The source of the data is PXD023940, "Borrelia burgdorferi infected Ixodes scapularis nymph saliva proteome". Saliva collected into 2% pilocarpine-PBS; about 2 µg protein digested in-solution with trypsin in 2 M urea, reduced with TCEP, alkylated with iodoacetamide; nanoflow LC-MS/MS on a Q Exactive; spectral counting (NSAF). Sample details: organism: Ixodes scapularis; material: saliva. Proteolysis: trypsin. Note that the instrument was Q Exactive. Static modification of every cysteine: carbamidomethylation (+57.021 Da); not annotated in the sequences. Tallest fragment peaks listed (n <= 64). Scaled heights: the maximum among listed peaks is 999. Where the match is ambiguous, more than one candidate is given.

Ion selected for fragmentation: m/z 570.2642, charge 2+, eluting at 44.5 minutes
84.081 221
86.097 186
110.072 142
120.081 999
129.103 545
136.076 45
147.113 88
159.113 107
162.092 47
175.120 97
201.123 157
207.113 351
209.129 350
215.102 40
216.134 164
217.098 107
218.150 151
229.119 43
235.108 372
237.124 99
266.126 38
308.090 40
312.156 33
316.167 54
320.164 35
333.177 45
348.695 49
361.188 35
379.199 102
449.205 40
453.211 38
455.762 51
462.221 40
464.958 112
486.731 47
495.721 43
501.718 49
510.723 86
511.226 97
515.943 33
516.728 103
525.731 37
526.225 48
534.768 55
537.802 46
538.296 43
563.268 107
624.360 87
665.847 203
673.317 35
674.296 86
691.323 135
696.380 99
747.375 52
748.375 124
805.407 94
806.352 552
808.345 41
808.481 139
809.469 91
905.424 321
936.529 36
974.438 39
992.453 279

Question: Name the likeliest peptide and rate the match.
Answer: FSVDQTEDAK
Assignment confidence: 0.99

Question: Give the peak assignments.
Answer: 84.081 K-NH3 immonium, 120.081 F immonium, 129.103 y1-H2O, 147.113 y1, 201.123 y2-NH3, 207.113 a2, 215.102 internal VD, 217.098 b2-H2O, 218.150 y2, 235.108 b2, 316.167 b3-H2O, 333.177 y3, 449.205 b4, 453.211 y8++, 462.221 y4, 563.268 y5, 673.317 y6-H2O, 674.296 y6-NH3, 691.323 y6, 806.352 y7, 905.424 y8, 974.438 y9-H2O, 992.453 y9

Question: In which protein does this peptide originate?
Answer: Hemelipoglycoprotein, putative (IscW_ISCW021709, B7Q406, Ixodes scapularis), residues 875 to 884.